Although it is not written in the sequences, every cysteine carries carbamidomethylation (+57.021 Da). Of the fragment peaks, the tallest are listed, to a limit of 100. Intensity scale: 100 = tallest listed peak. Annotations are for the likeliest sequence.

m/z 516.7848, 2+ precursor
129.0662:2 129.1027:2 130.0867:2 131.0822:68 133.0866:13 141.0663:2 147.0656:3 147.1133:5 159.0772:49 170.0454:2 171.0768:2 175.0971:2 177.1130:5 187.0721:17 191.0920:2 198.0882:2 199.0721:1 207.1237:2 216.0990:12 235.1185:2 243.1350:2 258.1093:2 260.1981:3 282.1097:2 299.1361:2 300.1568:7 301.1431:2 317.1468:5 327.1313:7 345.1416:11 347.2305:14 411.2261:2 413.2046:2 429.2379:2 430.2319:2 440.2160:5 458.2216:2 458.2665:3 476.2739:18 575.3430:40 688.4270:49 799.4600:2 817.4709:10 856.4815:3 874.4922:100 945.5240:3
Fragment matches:
147.1133 → y1 +K
260.1981 → y2 +L
347.2305 → y3 +S
476.2739 → y4 +E
575.3430 → y5 +V
688.4270 → y6 +L
817.4709 → y7 +E
874.4922 → y8 +G
945.5240 → y9 +A
159.0772 → b2 +SA
216.0990 → b3 +G
345.1416 → b4 +E
458.2216 → b5 +L
129.1027 → y1-H2O
130.0867 → y1-NH3
458.2665 → y4-H2O
799.4600 → y7-H2O
856.4815 → y8-H2O
429.2379 → y8-NH3^2+
141.0663 → b2-H2O
198.0882 → b3-H2O
327.1313 → b4-H2O
440.2160 → b5-H2O
131.0822 → a2
317.1468 → a4
430.2319 → a5
129.0662 → int. AG
187.0721 → int. GE
243.1350 → int. EL
258.1093 → int. AGE
300.1568 → int. GEL
Shortlist:
1. SAGELVESLK (very strong, 99%)
Molecular formula: C44H77N11O17; Monoisotopic mass: 1031.5499 Da; Mass error: +5.0 ppm; Organism: Homo sapiens; Measured neutral mass: 1031.555 Da

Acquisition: Sample organism: Homo sapiens. Proteins were digested with trypsin. Ion dissociation was performed by HCD.